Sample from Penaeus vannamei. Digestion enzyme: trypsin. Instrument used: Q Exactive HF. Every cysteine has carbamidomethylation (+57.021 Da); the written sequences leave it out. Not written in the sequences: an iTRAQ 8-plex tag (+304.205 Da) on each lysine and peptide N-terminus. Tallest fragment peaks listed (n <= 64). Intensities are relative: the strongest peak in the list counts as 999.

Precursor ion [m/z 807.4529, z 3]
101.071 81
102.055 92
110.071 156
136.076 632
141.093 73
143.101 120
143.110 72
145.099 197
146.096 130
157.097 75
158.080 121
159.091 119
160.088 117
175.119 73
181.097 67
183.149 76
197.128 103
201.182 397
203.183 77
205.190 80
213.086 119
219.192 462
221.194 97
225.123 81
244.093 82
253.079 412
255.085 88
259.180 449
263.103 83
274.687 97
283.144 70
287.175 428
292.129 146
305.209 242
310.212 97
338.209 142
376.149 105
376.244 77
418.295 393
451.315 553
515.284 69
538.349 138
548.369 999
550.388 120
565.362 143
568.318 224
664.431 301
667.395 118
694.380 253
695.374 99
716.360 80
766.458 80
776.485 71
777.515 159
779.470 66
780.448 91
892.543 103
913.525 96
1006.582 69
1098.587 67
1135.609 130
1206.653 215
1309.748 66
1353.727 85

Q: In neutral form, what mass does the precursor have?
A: 2419.337 Da; that is (m/z − 1.00728) times 3.

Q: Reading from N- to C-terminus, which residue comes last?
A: Lysine, symbol K.

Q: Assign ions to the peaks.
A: y1 451.315 | y2 548.369 | y2++ 274.687 | y4 776.485 | b1 418.295 | b2 565.362 | b3 664.431 | b4 777.515 | b5 892.543 | b6 1006.582 | b8 1206.653 | b9 1353.727 | immonium Q 101.071 | immonium E 102.055 | immonium Y 136.076 | cleaved tag 305.209

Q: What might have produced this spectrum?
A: LFVIDNEAFYQLDPK
Confidence: secure, 99%
Also possible: n/a